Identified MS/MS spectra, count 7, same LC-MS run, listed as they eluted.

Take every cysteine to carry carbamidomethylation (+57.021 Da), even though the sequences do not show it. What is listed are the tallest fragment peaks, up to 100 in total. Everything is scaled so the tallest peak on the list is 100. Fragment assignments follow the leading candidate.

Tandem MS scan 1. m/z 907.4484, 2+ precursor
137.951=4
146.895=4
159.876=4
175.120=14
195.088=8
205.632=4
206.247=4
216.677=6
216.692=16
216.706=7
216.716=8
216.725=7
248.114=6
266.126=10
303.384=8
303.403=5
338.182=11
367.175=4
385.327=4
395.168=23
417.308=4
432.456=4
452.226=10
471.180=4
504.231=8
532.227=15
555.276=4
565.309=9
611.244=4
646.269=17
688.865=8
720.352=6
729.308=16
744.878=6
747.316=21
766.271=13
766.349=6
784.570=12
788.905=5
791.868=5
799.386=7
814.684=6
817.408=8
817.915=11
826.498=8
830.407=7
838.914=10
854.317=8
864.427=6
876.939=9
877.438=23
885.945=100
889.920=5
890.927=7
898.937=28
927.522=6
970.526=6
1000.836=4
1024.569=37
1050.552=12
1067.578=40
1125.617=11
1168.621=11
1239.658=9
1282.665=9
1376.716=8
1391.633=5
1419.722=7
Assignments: 175.120 [y1]; 195.088 [b2]; 248.114 [b3-H2O]; 266.126 [b3]; 338.182 [y2]; 367.175 [a4]; 395.168 [b4]; 452.226 [y3]; 504.231 [a5]; 532.227 [b5]; 565.309 [y4]; 646.269 [b6]; 729.308 [b7-H2O]; 747.316 [b7]; 830.407 [y14-NH3++]; 838.914 [y14++]; 898.937 [precursor-NH3++]; 970.526 [y7]; 1050.552 [y8-NH3]; 1067.578 [y8]; 1168.621 [y9]; 1282.665 [y10]; 1419.722 [y11]
Hits:
  HGAEHNTPPHK[+43.0058]INYR 85%
Formula: C78H116N28O23
Calculated mass: 1812.8768 Da

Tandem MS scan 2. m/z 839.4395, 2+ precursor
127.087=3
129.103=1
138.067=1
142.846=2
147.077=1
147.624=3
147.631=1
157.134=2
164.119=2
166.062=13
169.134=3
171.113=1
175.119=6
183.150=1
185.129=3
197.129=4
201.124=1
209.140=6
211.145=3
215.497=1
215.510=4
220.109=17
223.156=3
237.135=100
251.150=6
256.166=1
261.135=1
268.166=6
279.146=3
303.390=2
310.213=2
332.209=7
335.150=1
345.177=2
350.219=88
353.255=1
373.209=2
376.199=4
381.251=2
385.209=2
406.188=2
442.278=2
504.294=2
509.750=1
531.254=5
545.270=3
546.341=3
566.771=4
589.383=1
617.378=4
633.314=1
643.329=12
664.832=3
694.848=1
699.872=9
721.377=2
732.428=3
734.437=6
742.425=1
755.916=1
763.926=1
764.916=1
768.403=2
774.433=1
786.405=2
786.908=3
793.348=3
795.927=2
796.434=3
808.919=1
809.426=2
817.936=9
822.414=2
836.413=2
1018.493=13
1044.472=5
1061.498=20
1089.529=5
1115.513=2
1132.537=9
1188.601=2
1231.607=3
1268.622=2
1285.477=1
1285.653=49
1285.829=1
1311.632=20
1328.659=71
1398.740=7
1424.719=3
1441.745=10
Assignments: 157.134 [internal IA-CO]; 169.134 [internal PV-CO]; 171.113 [internal VA]; 175.119 [y1]; 183.150 [internal LP-CO]; 185.129 [internal IA]; 197.129 [internal PV]; 209.140 [a2]; 211.145 [internal LP]; 223.156 [internal HL-CO]; 237.135 [b2]; 251.150 [internal HL]; 268.166 [internal PVA]; 310.213 [internal LPV]; 332.209 [b3-H2O]; 335.150 [y2]; 350.219 [b3]; 381.251 [internal LPVA]; 406.188 [y3]; 531.254 [y8++]; 546.341 [b5]; 566.771 [y9++]; 589.383 [a6]; 617.378 [b6]; 633.314 [y5]; 664.832 [y11++]; 721.377 [y12++]; 793.348 [y6]; 1044.472 [y8-NH3]; 1061.498 [y8]; 1115.513 [y9-NH3]; 1132.537 [y9]; 1231.607 [y10]; 1311.632 [y11-NH3]; 1328.659 [y11]; 1424.719 [y12-NH3]; 1441.745 [y12]
Hits:
  VHLPVAPK[+43.0058]CNIACR 85%
Formula: C71H120N24O19S2
Calculated mass: 1676.8603 Da

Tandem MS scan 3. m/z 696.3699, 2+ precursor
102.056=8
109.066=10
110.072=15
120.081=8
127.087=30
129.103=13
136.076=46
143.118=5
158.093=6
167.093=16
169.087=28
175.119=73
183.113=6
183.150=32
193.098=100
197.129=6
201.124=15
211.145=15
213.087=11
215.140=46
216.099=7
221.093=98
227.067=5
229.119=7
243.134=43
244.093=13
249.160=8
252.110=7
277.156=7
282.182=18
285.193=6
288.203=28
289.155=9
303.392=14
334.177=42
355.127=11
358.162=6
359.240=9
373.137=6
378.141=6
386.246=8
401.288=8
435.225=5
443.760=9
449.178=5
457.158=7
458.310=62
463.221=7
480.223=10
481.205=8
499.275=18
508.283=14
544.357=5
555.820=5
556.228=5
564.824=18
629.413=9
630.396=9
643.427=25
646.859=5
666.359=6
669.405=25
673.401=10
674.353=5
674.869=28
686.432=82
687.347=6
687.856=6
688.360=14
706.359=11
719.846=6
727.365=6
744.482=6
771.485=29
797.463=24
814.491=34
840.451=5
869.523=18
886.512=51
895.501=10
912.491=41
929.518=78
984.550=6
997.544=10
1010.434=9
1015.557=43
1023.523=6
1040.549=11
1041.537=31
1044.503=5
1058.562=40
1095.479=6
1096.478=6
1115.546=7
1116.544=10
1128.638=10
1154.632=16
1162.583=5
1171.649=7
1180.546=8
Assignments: 102.056 [E immonium]; 136.076 [Y immonium]; 158.093 [y1-NH3]; 175.119 [y1]; 193.098 [a2]; 215.140 [internal LE-CO]; 216.099 [internal DQ-CO]; 221.093 [b2]; 243.134 [internal LE]; 244.093 [internal DQ]; 249.160 [internal YL-CO]; 277.156 [internal YL]; 288.203 [y2]; 334.177 [b3]; 355.127 [internal EDQ-H2O]; 358.162 [internal LED]; 373.137 [internal EDQ]; 401.288 [y3]; 435.225 [a4]; 458.310 [y4]; 463.221 [b4]; 629.413 [y5]; 669.405 [y6-NH3]; 686.432 [y6]; 687.856 [precursor-NH3++]; 797.463 [y7-NH3]; 814.491 [y7]; 912.491 [y8-NH3]; 929.518 [y8]; 1040.549 [y9-H2O]; 1041.537 [y9-NH3]; 1058.562 [y9]; 1171.649 [y10]
Hits:
  GYLEDQGK[+43.0058]GIIR 90%
Formula: C60H98N18O20
Calculated mass: 1390.7205 Da

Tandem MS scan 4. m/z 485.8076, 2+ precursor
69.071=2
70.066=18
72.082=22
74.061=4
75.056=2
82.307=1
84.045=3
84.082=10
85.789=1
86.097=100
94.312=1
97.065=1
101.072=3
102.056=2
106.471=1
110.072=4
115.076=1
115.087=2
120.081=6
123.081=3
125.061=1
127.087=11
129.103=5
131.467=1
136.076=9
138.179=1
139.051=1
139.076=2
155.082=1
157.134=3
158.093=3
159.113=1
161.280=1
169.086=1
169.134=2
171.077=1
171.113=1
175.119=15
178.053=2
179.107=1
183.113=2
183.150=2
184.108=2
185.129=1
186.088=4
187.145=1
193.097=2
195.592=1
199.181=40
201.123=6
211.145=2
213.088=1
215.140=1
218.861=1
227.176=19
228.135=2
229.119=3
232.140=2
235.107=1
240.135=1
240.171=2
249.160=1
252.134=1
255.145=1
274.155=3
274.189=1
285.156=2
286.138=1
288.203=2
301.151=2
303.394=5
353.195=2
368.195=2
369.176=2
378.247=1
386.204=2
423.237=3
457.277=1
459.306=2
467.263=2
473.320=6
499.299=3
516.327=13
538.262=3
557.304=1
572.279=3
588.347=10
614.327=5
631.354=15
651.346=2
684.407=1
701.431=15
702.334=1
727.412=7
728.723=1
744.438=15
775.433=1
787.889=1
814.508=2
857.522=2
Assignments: 86.097 [L/I immonium]; 158.093 [y1-NH3]; 171.113 [internal GL]; 175.119 [y1]; 199.181 [a2]; 201.123 [internal ID-CO]; 227.176 [b2]; 229.119 [internal ID]; 286.138 [internal IDG]; 459.306 [y3]; 499.299 [y4-NH3]; 516.327 [y4]; 614.327 [y5-NH3]; 631.354 [y5]; 727.412 [y6-NH3]; 744.438 [y6]; 857.522 [y7]
Hits:
  ILIDGLK[+43.0058]R 90%
Formula: C43H79N13O12
Calculated mass: 969.5971 Da

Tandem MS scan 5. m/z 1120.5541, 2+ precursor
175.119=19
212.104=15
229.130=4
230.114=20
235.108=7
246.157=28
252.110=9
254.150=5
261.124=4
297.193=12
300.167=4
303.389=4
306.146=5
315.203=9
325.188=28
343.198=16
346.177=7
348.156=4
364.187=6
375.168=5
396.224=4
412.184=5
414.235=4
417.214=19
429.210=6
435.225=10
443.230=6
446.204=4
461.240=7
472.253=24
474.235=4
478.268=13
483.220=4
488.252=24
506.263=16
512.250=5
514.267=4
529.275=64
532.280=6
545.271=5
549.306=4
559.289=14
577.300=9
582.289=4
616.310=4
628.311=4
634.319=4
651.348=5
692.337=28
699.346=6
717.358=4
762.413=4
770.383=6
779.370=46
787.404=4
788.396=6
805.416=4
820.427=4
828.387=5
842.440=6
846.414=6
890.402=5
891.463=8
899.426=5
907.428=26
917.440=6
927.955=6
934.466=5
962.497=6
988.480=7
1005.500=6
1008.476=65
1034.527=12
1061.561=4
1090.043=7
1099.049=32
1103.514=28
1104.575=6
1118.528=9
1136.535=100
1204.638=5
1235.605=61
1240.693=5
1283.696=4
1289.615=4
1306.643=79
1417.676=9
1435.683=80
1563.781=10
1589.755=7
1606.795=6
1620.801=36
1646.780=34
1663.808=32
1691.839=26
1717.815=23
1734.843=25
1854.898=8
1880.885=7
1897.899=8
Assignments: 175.119 [y1]; 212.104 [b3-H2O]; 229.130 [y2-NH3]; 230.114 [b3]; 235.108 [internal YA]; 246.157 [y2]; 300.167 [internal AGK[+43.0058]]; 315.203 [a4]; 325.188 [b4-H2O]; 343.198 [b4]; 346.177 [internal SLY-H2O]; 364.187 [internal SLY]; 429.210 [internal AGK[+43.0058]E]; 435.225 [internal ASLY]; 472.253 [y4]; 478.268 [a5]; 488.252 [b5-H2O]; 506.263 [b5]; 512.250 [y5-NH3]; 529.275 [y5]; 549.306 [a6]; 559.289 [b6-H2O]; 577.300 [b6]; 616.310 [b7-H2O]; 634.319 [b7]; 692.337 [y6]; 779.370 [y7]; 787.404 [b8-H2O]; 788.396 [b8-NH3]; 805.416 [b8]; 890.402 [y8-NH3]; 907.428 [y8]; 917.440 [b9-NH3]; 934.466 [b9]; 988.480 [b10-NH3]; 1005.500 [b10]; 1008.476 [y9]; 1104.575 [b11]; 1118.528 [y10-H2O]; 1136.535 [y10]; 1235.605 [y11]; 1289.615 [y12-NH3]; 1306.643 [y12]; 1417.676 [y13-H2O]; 1435.683 [y13]; 1589.755 [y14-NH3]; 1606.795 [y14]; 1646.780 [y15-NH3]; 1663.808 [y15]; 1717.815 [y16-NH3]; 1734.843 [y16]; 1880.885 [y17-NH3]; 1897.899 [y17]
Hits:
  AASLYAGK[+43.0058]EAVQTQSYGPEAR 90%
Formula: C96H150N28O34
Calculated mass: 2239.0869 Da

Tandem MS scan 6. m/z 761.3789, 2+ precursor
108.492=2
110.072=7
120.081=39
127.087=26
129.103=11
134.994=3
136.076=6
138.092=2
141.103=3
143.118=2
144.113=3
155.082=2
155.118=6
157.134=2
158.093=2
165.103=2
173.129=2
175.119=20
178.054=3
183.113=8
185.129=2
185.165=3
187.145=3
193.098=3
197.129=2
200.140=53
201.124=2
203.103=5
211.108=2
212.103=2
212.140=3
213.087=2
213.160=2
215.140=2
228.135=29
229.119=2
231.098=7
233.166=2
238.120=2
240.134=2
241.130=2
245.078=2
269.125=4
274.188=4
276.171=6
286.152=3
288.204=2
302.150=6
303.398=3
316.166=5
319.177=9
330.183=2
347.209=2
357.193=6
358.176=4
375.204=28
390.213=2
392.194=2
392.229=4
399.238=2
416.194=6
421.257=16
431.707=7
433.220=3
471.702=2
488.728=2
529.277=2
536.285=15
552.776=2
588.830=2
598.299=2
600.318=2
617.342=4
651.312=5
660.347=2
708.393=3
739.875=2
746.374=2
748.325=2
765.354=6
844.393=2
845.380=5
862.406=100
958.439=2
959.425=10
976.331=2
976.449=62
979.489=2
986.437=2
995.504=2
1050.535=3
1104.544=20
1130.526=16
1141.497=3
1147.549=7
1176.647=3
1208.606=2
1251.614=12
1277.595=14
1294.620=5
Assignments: 120.081 [F immonium]; 158.093 [y1-NH3]; 175.119 [y1]; 200.140 [a2]; 211.108 [b2-NH3]; 212.103 [internal NP]; 228.135 [b2]; 274.188 [y2]; 286.152 [internal K[+43.0058]N]; 319.177 [internal FK[+43.0058]]; 347.209 [a3]; 357.193 [b3-H2O]; 358.176 [b3-NH3]; 375.204 [b3]; 421.257 [y3]; 431.707 [y7++]; 433.220 [internal FK[+43.0058]N]; 488.728 [y8++]; 529.277 [b4-NH3]; 536.285 [y4]; 651.312 [y5]; 660.347 [b5]; 748.325 [y6-NH3]; 765.354 [y6]; 844.393 [y7-H2O]; 845.380 [y7-NH3]; 862.406 [y7]; 958.439 [y8-H2O]; 959.425 [y8-NH3]; 976.449 [y8]; 1130.526 [y9-NH3]; 1147.549 [y9]; 1277.595 [y10-NH3]; 1294.620 [y10]
Hits:
  NLFK[+43.0058]NPNDDFVR 90%
Formula: C67H100N20O21
Calculated mass: 1520.7372 Da

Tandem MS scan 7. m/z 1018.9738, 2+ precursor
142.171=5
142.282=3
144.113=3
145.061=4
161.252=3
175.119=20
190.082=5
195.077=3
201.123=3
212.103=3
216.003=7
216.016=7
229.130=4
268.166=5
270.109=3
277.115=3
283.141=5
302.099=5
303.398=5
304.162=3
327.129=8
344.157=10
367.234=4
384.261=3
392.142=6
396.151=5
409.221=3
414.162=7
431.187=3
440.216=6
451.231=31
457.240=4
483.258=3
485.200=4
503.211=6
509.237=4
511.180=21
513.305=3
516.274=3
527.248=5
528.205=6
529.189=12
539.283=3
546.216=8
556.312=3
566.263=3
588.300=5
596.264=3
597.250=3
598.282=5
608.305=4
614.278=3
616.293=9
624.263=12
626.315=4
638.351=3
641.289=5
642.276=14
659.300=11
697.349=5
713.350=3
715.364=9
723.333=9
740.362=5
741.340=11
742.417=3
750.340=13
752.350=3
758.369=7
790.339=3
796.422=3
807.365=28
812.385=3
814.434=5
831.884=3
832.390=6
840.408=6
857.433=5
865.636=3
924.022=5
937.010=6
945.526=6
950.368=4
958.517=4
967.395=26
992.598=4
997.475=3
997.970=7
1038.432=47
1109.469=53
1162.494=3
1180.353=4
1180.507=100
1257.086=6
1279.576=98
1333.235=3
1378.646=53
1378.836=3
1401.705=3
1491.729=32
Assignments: 175.119 [y1]; 229.130 [internal GK[+43.0058]]; 304.162 [y2]; 344.157 [internal DGK[+43.0058]]; 384.261 [internal K[+43.0058]LV]; 431.187 [internal SDGK[+43.0058]]; 451.231 [y3]; 457.240 [internal DGK[+43.0058]L]; 528.205 [b5-H2O]; 529.189 [b5-NH3]; 546.216 [b5]; 566.263 [y4]; 641.289 [b6-H2O]; 642.276 [b6-NH3]; 659.300 [b6]; 740.362 [b7-H2O]; 741.340 [b7-NH3]; 750.340 [y6]; 758.369 [b7]; 790.339 [y7-NH3]; 807.365 [y7]; 840.408 [b8-NH3]; 857.433 [b8]; 950.368 [y8-NH3]; 967.395 [y8]; 1038.432 [y9]; 1109.469 [y10]; 1162.494 [y11-H2O]; 1180.507 [y11]; 1279.576 [y12]; 1378.646 [y13]; 1491.729 [y14]
Hits:
  DSDGK[+43.0058]LVVAAACGPSDFER 90%
Formula: C84H133N25O32S
Calculated mass: 2035.9269 Da

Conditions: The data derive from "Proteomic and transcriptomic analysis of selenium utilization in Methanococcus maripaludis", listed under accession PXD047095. Species: Methanococcus maripaludis. The study asks which genes and proteins of the methanogenic archaeon Methanococcus maripaludis respond to selenium supply. Five replicate cultures grown with selenite (culture 0) were serially passaged eight times in selenium-free medium (cultures 1 to 8), and the proteome and transcriptome of selenium-adequate and selenium-depleted cells were compared. Selenium sources and putative transporter mutants were further tested with a reporter strain. Cell pellets lysed in urea/thiourea, reduced with DTT, alkylated with iodoacetamide, trypsin digested, ZipTip C18 desalted; nanoLC on Acclaim PepMap C18 with label-free DDA on a Q Exactive HF via NanoMate. Experimental condition: strain: JJ (DSM 2067); genome: CP026606; material: cells; medium: McSe medium. Digestion protease: trypsin. The technique used to fragment the peptides was HCD.